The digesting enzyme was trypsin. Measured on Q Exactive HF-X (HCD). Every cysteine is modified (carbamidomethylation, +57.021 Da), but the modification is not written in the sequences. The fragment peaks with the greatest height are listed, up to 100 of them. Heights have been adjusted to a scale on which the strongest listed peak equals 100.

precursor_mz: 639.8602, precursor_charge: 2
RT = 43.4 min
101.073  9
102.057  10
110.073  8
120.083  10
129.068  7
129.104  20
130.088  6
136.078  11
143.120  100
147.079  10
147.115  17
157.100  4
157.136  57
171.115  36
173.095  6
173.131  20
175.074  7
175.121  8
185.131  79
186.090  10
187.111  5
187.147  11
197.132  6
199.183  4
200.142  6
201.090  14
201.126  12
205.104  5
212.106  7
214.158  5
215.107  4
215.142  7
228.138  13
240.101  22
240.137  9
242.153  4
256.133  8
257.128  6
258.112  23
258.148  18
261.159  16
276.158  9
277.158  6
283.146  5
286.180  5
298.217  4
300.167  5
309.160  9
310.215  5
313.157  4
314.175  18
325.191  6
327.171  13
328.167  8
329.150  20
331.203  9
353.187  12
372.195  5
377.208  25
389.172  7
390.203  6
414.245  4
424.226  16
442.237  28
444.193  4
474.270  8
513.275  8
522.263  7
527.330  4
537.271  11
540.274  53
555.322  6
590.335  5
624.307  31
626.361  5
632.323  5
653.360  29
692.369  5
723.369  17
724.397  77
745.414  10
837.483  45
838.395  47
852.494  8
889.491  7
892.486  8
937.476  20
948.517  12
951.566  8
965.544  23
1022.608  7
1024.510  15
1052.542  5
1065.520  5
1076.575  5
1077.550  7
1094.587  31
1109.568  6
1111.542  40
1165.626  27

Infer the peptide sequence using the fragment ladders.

The neutral mass of the precursor (m/z 639.8602, 2+) is 1277.706 Da.

y ladder as read from the C-terminus, with water plus a proton (19.018) as the base:
y1 147.115: +128.097 = K
y2 276.158: +129.043 = E
y3 377.208: +101.050 = T
y4 540.274: +163.066 = Y
y5 653.360: +113.086 = L/I
y6 724.397: +71.037 = A
y7 837.483: +113.086 = L/I
y8 965.544: +128.061 = Q
y9 1094.587: +129.043 = E
y10 1165.626: +71.039 = A
From the end of the y ladder to the whole peptide (MH+): 113.09 = L/I

b series | from N-terminus | start H+ (1.007):
b2 185.131: +184.124 = a gap, perhaps A + L/I
b3 314.175: +129.044 = E
b4 442.237: +128.062 = Q
b5 555.322: +113.085 = L/I
b6 626.361: +71.039 = A

IAEQIAIYTEK is the matched peptide, and its calculated mass is 1277.687 Da. The ladders do not distinguish L from I.

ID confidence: 99%
Peaks accounted for: 185.131 is b2 | 724.397 is y6 | 157.136 is a2 | 540.274 is y4 | 837.483 is y7 | 1094.587 is y9 | 653.360 is y5 | 442.237 is b4 | 1165.626 is y10 | 377.208 is y3 | 965.544 is y8 | 258.112 is EQ internal | 240.101 is EQ-H2O internal | 129.104 is y1-H2O | 329.150 is AEQ internal | 314.175 is b3 | 258.148 is y2-H2O | 147.115 is y1 | 424.226 is b4-H2O | 201.090 is AE internal | 948.517 is y8-NH3 | 136.078 is Imm-Y | 102.057 is Imm-E | 101.073 is Imm-Q | 276.158 is y2 | 474.270 is y8-H2O++ | 522.263 is y4-H2O | 555.322 is b5 | 130.088 is y1-NH3 | 173.095 is AE-CO internal | 277.158 is IY internal | 626.361 is b6 | 1076.575 is y9-H2O | 286.180 is a3 | 214.158 is QI-CO internal | 298.217 is IAI internal | 242.153 is QI internal | 527.330 is a5